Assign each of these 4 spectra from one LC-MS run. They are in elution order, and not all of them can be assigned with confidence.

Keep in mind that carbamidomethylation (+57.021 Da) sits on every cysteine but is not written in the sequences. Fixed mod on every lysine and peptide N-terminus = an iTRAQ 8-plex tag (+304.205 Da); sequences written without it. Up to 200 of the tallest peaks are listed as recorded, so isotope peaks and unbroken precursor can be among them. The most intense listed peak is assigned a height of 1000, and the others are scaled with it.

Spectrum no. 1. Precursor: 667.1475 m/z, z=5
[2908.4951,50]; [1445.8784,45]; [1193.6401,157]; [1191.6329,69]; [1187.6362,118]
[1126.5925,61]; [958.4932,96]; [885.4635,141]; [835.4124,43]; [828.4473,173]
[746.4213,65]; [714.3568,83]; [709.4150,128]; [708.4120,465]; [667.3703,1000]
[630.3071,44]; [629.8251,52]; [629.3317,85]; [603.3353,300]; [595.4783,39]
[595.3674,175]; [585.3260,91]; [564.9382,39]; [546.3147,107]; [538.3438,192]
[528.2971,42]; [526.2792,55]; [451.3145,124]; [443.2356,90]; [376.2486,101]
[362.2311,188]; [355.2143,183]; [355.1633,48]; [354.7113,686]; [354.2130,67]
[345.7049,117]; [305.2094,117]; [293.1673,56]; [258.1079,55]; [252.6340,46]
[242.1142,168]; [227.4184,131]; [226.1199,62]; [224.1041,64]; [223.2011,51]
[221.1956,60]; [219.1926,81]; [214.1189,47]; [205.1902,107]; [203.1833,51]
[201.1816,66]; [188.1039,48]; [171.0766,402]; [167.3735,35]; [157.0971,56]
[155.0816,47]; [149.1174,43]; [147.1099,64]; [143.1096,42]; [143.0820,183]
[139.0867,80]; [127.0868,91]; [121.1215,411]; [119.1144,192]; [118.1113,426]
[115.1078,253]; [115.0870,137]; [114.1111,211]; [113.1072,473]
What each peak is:
| m/z | ion |
|---|---|
| 354.7113 | y4^2 |
| 113.1072 | tag reporter |
| 708.4120 | y4 |
| 118.1113 | tag reporter |
| 121.1215 | tag reporter |
| 171.0766 | int P[Oxidation]G |
| 603.3353 | b4 |
| 115.1078 | tag reporter |
| 114.1111 | tag reporter |
| 538.3438 | y2 |
| 119.1144 | tag reporter |
| 362.2311 | b1 |
| 355.2143 | y4^2 M+1 |
| 143.0820 | int P[Oxidation]G-CO |
| 595.3674 | y3 |
| 828.4473 | b6 |
| 885.4635 | b7 |
| 709.4150 | y4 M+1 |
| 451.3145 | y1 |
| 345.7049 | y4-H2O^2 |
| 305.2094 | intact tag |
| 546.3147 | b3 |
| 958.4932 | y25^3 |
| 585.3260 | b4-H2O |
| 127.0868 | int GP-CO |
| 258.1079 | int P[Oxidation]GS |
| 155.0816 | int GP |
| 528.2971 | b3-H2O |
Candidate peptides:
* GPSGPQGPSGPP[Oxidation]GP[Oxidation]KGNSGEP[Oxidation]GAP[Oxidation]GSK [very low, 10%]
* GPSGPQGP[Oxidation]SGPP[Oxidation]GPKGNSGEP[Oxidation]GAP[Oxidation]GSK [very low, 10%]
* GPSGPQGPSGP[Oxidation]P[Oxidation]GPKGNSGEP[Oxidation]GAP[Oxidation]GSK [very low, 10%]
* another sequence or form [moderate, 70%]

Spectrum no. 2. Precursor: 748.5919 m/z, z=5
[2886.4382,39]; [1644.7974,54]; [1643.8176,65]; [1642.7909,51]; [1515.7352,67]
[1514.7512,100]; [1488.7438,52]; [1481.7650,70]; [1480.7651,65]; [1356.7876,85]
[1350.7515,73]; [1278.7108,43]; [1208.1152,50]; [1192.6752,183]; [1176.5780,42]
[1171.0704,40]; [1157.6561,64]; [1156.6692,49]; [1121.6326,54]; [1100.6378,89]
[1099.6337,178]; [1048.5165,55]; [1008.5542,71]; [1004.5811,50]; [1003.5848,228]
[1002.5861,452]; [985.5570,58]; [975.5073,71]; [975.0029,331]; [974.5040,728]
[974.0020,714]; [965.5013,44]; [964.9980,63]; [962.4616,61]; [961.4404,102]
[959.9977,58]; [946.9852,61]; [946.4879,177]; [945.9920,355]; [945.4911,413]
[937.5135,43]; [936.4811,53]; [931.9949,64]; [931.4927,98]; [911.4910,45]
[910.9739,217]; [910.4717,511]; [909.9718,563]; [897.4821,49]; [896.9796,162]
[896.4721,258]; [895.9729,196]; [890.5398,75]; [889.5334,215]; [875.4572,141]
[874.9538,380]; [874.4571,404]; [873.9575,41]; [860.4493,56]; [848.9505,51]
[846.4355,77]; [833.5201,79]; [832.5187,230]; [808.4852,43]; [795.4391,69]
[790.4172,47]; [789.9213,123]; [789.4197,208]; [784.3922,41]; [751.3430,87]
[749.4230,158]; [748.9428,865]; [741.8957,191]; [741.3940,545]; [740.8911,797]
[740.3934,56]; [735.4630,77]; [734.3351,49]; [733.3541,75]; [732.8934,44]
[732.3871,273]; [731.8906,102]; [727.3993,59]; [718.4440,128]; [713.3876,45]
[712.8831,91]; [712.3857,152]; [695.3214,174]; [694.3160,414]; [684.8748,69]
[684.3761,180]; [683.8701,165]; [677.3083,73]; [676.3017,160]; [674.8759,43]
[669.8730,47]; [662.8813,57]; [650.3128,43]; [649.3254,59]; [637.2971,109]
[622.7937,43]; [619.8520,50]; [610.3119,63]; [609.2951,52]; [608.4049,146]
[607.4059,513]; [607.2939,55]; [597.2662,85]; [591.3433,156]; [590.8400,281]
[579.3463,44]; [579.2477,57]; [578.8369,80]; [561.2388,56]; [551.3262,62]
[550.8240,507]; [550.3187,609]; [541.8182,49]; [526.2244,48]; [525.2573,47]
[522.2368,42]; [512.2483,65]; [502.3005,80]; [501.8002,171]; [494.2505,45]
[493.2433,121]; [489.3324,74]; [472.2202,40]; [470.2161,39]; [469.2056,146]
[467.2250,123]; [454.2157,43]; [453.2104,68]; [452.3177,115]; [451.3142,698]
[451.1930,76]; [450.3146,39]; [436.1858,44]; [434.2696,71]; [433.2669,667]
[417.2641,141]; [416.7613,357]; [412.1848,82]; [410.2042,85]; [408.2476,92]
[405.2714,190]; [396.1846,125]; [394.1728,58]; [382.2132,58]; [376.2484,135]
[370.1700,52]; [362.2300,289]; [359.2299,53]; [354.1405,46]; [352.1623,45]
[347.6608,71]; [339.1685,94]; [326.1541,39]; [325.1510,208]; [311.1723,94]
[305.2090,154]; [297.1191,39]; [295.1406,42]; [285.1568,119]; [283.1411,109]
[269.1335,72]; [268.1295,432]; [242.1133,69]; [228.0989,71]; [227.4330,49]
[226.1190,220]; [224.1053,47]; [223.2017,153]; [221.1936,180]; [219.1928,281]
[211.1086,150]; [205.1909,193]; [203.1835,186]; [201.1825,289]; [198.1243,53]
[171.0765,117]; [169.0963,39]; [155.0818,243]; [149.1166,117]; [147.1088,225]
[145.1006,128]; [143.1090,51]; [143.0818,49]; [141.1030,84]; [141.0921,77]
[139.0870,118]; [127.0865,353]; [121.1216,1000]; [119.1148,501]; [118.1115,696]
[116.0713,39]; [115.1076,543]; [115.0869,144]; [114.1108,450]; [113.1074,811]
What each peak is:
| m/z | ion |
|---|---|
| 121.1216 | tag reporter |
| 113.1074 | tag reporter |
| 974.5040 | b16^2 M+1 |
| 974.0020 | b16^2 |
| 451.3142 | y1 |
| 118.1115 | tag reporter |
| 433.2669 | b2 |
| 550.3187 | y8^2 |
| 909.9718 | b14^2 |
| 115.1076 | tag reporter |
| 607.4059 | y3 |
| 910.4717 | b14^2 M+1 |
| 550.8240 | y8^2 M+1 |
| 119.1148 | tag reporter |
| 1002.5861 | y7 |
| 114.1108 | tag reporter |
| 268.1295 | int GPP[Oxidation] |
| 945.4911 | b15^2 |
| 874.4571 | b13^2 |
| 874.9538 | b13^2 M+1 |
| 416.7613 | y5^2 |
| 945.9920 | b15^2 M+1 |
| 127.0865 | int GP-CO |
| 975.0029 | b16^2 M+2 |
| 362.2300 | b1 |
| 732.3871 | b5 |
| 155.0818 | int GP |
| 832.5187 | y5 |
| 1003.5848 | y7 M+1 |
| 226.1190 | int PQ |
| 910.9739 | b14^2 M+2 |
| 889.5334 | y6 |
| 789.4197 | b11^2 |
| 325.1510 | int GPP[Oxidation]G |
| 405.2714 | a2 |
| 1099.6337 | y8 |
| 946.4879 | b15^2 M+2 |
| 501.8002 | y7^2 |
| 305.2090 | intact tag |
| 211.1086 | int PP[Oxidation] |
| 469.2056 | int PP[Oxidation]GGSG |
| 608.4049 | y3 M+1 |
| 115.0869 | int AA-CO |
| 417.2641 | y5^2 M+1 |
| 875.4572 | b13^2 M+2 |
| 718.4440 | y4-NH3 |
| 396.1846 | int P[Oxidation]GPQ |
| 789.9213 | b11^2 M+1 |
| 467.2250 | int P[Oxidation]GAAGP |
| 285.1568 | int QGV |
| 171.0765 | int P[Oxidation]G |
| 452.3177 | y1 M+1 |
| 283.1411 | int GPQ |
| 408.2476 | y5-NH3^2 |
| 1100.6378 | y8 M+1 |
| 141.1030 | int PA-CO |
| 578.8369 | y9^2 |
| 502.3005 | y7^2 M+1 |
| 833.5201 | y5 M+1 |
| 735.4630 | y4 |
| 890.5398 | y6 M+1 |
| 1350.7515 | b8 |
| 269.1335 | int GPP[Oxidation] M+1 |
| 434.2696 | b2 M+1 |
| 975.5073 | b16^2 M+3 |
| 228.0989 | int GGP[Oxidation] |
| 242.1133 | int AP[Oxidation]G |
| 453.2104 | int P[Oxidation]GPQG |
| 964.9980 | b16-H2O^2 |
| 551.3262 | y8^2 M+2 |
| 946.9852 | b15^2 M+3 |
| 985.5570 | y7-NH3 |
| 662.8813 | y11^2 |
| 1644.7974 | b32^2 |
| 198.1243 | int PQ-CO |
| 936.4811 | b15-H2O^2 |
| 370.1700 | int P[Oxidation]GAAG |
| 1208.1152 | b22^2 |
| 1004.5811 | y7 M+2 |
| 541.8182 | y8-NH3^2 |
| 143.0818 | int AA |
| 1156.6692 | y9 |
| 790.4172 | b11^2 M+2 |
| 965.5013 | b16-H2O^2 M+1 |
| 454.2157 | int P[Oxidation]GPQG M+1 |
| 1171.0704 | b21-NH3^2 |
| 326.1541 | int GPP[Oxidation]G M+1 |
| 169.0963 | int PA |
Candidate peptides:
* GAP[Oxidation]GEKGEGGP[Oxidation]P[Oxidation]GAAGPP[Oxidation]GGSGPAGPP[Oxidation]GPQGVK [moderate, 70%]
* another sequence or form [very low, 30%]

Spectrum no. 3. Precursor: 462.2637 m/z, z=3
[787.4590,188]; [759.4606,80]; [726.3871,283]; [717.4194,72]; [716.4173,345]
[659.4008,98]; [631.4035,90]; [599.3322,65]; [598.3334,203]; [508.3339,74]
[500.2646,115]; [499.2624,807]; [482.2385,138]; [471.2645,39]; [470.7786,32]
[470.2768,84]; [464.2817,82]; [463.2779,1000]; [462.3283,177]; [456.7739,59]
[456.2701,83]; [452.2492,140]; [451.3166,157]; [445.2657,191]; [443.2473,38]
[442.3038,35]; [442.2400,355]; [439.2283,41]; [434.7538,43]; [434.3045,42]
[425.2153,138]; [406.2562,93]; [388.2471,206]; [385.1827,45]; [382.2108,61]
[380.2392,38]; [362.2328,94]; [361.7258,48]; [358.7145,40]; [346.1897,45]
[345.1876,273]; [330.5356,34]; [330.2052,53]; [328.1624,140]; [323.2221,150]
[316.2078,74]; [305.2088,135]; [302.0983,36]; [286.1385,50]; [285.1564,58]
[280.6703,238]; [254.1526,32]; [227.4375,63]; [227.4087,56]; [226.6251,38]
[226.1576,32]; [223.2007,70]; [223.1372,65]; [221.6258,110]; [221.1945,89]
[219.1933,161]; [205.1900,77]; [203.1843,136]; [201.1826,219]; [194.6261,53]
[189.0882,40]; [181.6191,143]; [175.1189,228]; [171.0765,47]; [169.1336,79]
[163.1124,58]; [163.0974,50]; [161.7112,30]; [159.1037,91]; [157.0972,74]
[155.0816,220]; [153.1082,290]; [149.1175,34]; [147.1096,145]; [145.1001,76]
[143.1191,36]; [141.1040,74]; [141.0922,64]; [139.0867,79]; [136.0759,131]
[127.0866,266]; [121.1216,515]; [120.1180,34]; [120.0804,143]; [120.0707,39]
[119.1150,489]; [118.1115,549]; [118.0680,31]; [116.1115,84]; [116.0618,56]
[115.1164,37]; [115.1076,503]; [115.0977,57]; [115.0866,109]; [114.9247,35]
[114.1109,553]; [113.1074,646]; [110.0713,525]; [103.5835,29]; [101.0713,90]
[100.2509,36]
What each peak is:
| m/z | ion |
|---|---|
| 499.2624 | y5 |
| 113.1074 | tag reporter |
| 114.1109 | tag reporter |
| 118.1115 | tag reporter |
| 121.1216 | tag reporter |
| 115.1076 | tag reporter |
| 119.1150 | tag reporter |
| 442.2400 | y4 |
| 716.4173 | b5 |
| 726.3871 | y8 |
| 345.1876 | y3 |
| 175.1189 | y1 |
| 598.3334 | y6 |
| 445.2657 | b2-H2O |
| 787.4590 | b6 |
| 328.1624 | y3-NH3 |
| 425.2153 | y4-NH3 |
| 482.2385 | y5-NH3 |
| 500.2646 | y5 M+1 |
| 221.6258 | y4^2 |
| 659.4008 | b4 |
| 406.2562 | b1 |
| 631.4035 | a4 |
| 116.1115 | tag reporter |
| 759.4606 | a6 |
| 717.4194 | b5 M+1 |
| 599.3322 | y6 M+1 |
| 285.1564 | int GAVG |
| 346.1897 | y3 M+1 |
| 443.2473 | y4 M+1 |
| 115.1164 | tag reporter |
| 120.1180 | tag reporter |
Candidate peptides:
* TGPVGAVGPP[Oxidation]GR [moderate, 75%]
* another sequence or form [very low, 25%]

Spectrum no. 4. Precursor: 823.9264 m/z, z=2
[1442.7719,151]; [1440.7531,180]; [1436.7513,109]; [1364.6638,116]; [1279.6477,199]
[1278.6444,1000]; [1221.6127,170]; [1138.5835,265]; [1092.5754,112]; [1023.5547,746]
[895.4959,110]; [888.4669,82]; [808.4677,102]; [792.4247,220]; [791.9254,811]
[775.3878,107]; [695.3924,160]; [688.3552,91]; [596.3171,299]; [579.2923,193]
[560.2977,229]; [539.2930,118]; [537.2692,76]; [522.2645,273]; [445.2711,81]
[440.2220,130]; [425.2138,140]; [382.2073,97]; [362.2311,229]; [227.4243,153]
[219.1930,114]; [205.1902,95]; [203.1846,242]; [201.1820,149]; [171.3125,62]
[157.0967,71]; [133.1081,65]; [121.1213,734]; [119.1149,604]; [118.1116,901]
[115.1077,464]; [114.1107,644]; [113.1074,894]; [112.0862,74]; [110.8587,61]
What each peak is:
| m/z | ion |
|---|---|
| 118.1116 | tag reporter |
| 113.1074 | tag reporter |
| 791.9254 | precursor-CH4SO^2 |
| 1023.5547 | y11 |
| 121.1213 | tag reporter |
| 114.1107 | tag reporter |
| 119.1149 | tag reporter |
| 115.1077 | tag reporter |
| 596.3171 | y6 |
| 522.2645 | y5-NH3 |
| 1138.5835 | y12 |
| 560.2977 | b3-CH4SO |
| 362.2311 | b1 |
| 792.4247 | precursor-CH4SO^2 M+1 |
| 579.2923 | y6-NH3 |
| 1221.6127 | y13-CH4SO |
| 695.3924 | y7 |
| 425.2138 | y4-NH3 |
| 539.2930 | y5 |
| 895.4959 | y9 |
| 775.3878 | b6-CH4SO |
| 808.4677 | y8 |
| 688.3552 | b5-CH4SO |
| 888.4669 | b7-CH4SO |
| 445.2711 | b2-CH4SO |
| 112.0862 | imm(R-NH3) |
Candidate peptides:
* GM[Oxidation]DGASIVGPP[Oxidation]GPR [moderate, 70%]
* another sequence or form [very low, 30%]

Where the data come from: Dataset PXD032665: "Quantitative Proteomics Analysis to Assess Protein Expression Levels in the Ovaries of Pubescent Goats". The origin of the sample is Capra hircus. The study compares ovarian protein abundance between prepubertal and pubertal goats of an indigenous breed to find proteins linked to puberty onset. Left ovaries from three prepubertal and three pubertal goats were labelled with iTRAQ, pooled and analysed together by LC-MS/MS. The protein sample was treated with trypsin for digestion. Mass spectrometer used: Q Exactive HF.